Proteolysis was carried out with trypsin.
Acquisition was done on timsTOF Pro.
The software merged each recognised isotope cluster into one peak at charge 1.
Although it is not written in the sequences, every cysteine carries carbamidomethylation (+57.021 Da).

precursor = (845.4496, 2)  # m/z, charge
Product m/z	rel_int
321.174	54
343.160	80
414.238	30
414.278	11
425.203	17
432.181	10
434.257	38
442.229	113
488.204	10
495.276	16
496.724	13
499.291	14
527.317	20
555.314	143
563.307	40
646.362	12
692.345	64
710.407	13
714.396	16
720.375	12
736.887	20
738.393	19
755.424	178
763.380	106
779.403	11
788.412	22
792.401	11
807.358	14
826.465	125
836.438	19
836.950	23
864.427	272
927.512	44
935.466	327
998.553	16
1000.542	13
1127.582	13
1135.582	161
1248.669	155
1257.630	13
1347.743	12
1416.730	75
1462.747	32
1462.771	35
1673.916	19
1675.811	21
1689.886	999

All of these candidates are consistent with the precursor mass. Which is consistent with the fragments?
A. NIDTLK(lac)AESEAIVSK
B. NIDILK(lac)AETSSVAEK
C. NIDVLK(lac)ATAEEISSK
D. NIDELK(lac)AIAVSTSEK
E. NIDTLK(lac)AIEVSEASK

C; NIDVLK(lac)ATAEEISSK. The counts of b and y ions that match are 4 for A, 4 for B, 20 for C, 4 for D and 4 for E.

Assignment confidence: 0.90
Ions assigned:
m/z 321.174: y3
m/z 343.160: b3
m/z 425.203: b4-NH3
m/z 434.257: y4
m/z 442.229: b4
m/z 527.317: a5
m/z 555.314: b5
m/z 563.307: y5
m/z 692.345: y6
m/z 720.375: b13-NH3^2
m/z 738.393: b6-NH3
m/z 755.424: b6
m/z 763.380: y7
m/z 788.412: y14^2
m/z 826.465: b7
m/z 836.438: prec-H2O^2
m/z 864.427: y8
m/z 927.512: b8
m/z 935.466: y9
m/z 998.553: b9
m/z 1127.582: b10
m/z 1135.582: y10
m/z 1248.669: y11
m/z 1347.743: y12
m/z 1462.771: y13
m/z 1689.886: prec